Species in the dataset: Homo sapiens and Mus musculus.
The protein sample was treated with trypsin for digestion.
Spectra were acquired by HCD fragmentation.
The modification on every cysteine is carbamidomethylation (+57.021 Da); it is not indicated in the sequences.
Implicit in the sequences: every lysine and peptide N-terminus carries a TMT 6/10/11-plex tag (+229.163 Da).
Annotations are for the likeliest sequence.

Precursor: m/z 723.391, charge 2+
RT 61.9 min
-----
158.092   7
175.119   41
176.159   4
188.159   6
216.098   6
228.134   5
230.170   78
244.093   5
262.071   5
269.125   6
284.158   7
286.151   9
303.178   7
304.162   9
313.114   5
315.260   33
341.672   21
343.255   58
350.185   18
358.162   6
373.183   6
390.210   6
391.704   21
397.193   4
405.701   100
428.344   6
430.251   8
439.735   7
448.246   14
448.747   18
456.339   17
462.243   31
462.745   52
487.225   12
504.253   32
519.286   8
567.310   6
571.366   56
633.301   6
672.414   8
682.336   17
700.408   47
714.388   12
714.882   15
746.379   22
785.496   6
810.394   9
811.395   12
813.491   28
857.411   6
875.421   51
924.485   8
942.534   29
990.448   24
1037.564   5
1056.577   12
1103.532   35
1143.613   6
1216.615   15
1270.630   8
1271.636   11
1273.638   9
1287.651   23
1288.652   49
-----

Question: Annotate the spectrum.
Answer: {"y1": 175.119, "y2": 303.178, "y3": 390.210, "y4": 504.253, "y5": 633.301, "y6": 746.379, "y7": 875.421, "y8": 990.448, "y9": 1103.532, "b1": 343.255, "b2": 456.339, "b3": 571.366, "b4": 700.408, "b5": 813.491, "b6": 942.534, "b7": 1056.577, "b8": 1143.613, "y1-17": 158.092, "y2-17": 286.151, "y3-17": 373.183, "y4-17": 487.225, "y7-18": 857.411, "a1": 315.260, "a2": 428.344, "a4": 672.414, "a5": 785.496, "p-18^2": 714.388, "p-17^2": 714.882, "int SQ": 216.098, "int EN": 244.093, "int IDE": 358.162, "intact tag": 230.170}

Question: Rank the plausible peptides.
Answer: LIDELENSQR (99%)

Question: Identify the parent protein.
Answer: Kinesin-like protein KIF21B (KIF21B, O75037, Homo sapiens), residues 649 to 658 (not unique: other genes encoding it, 1).

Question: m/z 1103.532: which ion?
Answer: The peak at m/z 1103.532 belongs to y9, i.e. the last 9 residues (IDELENSQR), charge 1+.

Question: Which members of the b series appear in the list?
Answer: b1, b2, b3, b4, b5, b6, b7 and b8.